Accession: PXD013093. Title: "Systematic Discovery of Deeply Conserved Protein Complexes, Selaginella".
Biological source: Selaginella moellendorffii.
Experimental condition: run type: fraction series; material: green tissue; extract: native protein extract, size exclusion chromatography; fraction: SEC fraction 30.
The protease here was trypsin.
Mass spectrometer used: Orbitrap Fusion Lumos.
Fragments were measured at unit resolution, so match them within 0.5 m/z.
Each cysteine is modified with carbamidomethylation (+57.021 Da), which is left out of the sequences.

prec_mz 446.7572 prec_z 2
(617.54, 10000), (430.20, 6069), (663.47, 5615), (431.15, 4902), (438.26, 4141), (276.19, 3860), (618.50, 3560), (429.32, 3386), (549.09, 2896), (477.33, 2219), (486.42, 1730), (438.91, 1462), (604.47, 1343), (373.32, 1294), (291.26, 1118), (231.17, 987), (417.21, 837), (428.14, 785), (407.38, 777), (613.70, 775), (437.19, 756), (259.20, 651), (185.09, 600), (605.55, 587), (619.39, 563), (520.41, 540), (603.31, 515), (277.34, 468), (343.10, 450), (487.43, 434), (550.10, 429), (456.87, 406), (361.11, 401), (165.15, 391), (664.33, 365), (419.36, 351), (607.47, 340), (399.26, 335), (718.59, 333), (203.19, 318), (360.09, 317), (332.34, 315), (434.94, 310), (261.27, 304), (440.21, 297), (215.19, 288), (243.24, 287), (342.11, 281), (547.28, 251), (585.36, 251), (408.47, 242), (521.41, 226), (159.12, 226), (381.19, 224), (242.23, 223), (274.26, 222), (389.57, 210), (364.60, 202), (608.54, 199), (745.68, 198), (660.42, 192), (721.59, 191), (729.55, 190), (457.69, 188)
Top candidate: FQMIVVR
Conf.: 99%
Elemental formula: C41H69N11O9S; Precursor error: -0.2 ppm; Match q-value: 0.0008; Order taken from the database: F1-Q2
Marked peaks: b2-NH3 = 259.20; y2 = 274.26; b2 = 276.19; y3 = 373.32; b3 = 407.38; b3 M+1 = 408.47; y4 = 486.42; y4 M+1 = 487.43; b4 = 520.41; b4 M+1 = 521.41; y5 = 617.54; y5 M+1 = 618.50; b5 = 619.39; b6 = 718.59